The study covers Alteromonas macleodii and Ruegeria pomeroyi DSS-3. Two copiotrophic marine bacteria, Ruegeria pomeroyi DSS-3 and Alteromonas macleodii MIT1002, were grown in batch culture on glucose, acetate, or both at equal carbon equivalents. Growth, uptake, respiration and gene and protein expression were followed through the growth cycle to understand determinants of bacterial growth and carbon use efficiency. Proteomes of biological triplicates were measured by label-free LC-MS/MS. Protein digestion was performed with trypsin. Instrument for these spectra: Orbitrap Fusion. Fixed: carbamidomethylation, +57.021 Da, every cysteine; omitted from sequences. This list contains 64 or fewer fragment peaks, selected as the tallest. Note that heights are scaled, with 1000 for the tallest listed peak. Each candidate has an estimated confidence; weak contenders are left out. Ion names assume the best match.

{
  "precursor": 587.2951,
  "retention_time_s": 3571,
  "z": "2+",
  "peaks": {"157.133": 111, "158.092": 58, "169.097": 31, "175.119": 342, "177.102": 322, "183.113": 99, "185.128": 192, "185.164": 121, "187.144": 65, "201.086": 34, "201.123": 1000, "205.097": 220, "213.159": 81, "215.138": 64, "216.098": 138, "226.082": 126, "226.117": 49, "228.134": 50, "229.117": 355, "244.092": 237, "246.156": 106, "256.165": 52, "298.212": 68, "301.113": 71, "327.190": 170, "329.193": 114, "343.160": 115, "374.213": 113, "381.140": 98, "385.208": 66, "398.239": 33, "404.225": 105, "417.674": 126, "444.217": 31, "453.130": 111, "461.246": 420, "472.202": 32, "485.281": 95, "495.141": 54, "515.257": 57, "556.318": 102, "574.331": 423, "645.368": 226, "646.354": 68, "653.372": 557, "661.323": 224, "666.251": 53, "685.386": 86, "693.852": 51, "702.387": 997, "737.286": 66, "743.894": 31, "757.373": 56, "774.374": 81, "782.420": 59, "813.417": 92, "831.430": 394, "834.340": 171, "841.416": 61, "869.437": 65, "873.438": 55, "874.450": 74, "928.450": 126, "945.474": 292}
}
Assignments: 175.12 -> y1 +R, 246.16 -> y2 +A, 374.21 -> y3 +Q, 461.25 -> y4 +S, 574.33 -> y5 +L, 645.37 -> y6 +A, 702.39 -> y7 +G, 831.43 -> y8 +E, 945.47 -> y9 +N, 229.12 -> b2 +DL, 343.16 -> b3 +N, 472.20 -> b4 +E, 158.09 -> y1-NH3, 444.22 -> y4-NH3, 556.32 -> y5-H2O, 813.42 -> y8-H2O, 201.12 -> a2, 157.13 -> internal-AL-CO, 185.13 -> internal-AL, 216.10 -> internal-SQ, 226.08 -> internal-NE-H2O, 228.13 -> internal-LN, 244.09 -> internal-NE, 301.11 -> internal-NEG
Proposed peptides:
1. DLNEGALSQAR [0.99]
Calculated monoisotopic mass: 1172.5786 Da | Precursor mass error: -2.5 ppm | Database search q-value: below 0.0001 | Taxon: Ruegeria pomeroyi | Measured neutral mass: 1172.576 Da | Residues whose order the peaks leave open: D1-L2